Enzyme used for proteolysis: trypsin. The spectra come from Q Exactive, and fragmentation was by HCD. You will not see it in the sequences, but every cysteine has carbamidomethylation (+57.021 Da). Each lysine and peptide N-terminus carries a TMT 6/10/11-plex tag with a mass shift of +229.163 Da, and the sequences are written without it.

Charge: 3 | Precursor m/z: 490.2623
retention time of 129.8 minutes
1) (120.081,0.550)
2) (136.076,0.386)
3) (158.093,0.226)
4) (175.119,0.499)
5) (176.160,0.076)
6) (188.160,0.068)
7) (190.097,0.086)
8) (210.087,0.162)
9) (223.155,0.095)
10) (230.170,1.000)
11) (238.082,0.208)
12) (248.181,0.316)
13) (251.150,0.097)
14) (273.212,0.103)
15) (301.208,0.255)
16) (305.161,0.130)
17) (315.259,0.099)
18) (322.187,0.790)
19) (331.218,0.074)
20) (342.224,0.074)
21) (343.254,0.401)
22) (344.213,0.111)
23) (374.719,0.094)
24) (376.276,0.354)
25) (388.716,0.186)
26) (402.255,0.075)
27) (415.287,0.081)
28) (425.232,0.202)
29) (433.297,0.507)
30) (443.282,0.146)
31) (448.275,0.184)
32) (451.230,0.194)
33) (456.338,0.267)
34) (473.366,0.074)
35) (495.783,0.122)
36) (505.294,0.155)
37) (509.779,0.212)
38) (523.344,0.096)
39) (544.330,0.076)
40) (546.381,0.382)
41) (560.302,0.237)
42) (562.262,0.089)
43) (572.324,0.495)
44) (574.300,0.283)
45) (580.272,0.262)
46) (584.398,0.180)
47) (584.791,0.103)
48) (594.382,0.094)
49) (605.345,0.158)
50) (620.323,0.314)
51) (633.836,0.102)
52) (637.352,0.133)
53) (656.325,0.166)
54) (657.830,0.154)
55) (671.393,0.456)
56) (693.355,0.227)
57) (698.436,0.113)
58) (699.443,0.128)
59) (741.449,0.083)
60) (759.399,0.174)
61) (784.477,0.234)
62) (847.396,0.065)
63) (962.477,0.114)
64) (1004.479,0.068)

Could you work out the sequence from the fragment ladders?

Precursor m/z 490.2623 at 3+ works out to 1467.765 Da neutral mass.

Reading the y ions from the C-terminus, with water plus a proton (19.018) as the start:
y1 175.119: +156.101 = R
y2 322.187: +147.068 = F
y3 451.230: +129.043 = E
y4 580.272: +129.042 = E
y5 693.355: +113.083 = L/I
Step from the final y ion to the whole peptide (MH+): 775.42 = a gap, left open

Take a proton (1.007) as the start and read the b series from the N-terminus:
b1 301.208: +300.201 = A with the terminal +229.16
b2 448.275: +147.067 = F
b3 505.294: +57.019 = G
b4 620.323: +115.029 = D

Across the two ladders, b 620.323 to the complement of y 693.355: 156.10 = R

The peptide in the match is AFGDRLEEFR, at 1467.767 Da by calculation. Note that the steps do not separate L from I.

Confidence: 99%
Fragment ions: y1 +R at 175.119; y2 +F at 322.187; y3 +E at 451.230; y4 +E at 580.272; y5 +L at 693.355; y6++ +R at 425.232; y9++ +FGD at 584.791; b1 +A at 301.208; b2 +F at 448.275; b3 +G at 505.294; b4 +D at 620.323; b5++ +R at 388.716; b7++ +LE at 509.779; b8++ +E at 574.300; y1-NH3 at 158.093; y2-NH3 at 305.161; y4-H2O at 562.262; y8-NH3 at 1004.479; b5-NH3 at 759.399; a1 at 273.212; immonium F at 120.081; whole tag at 230.170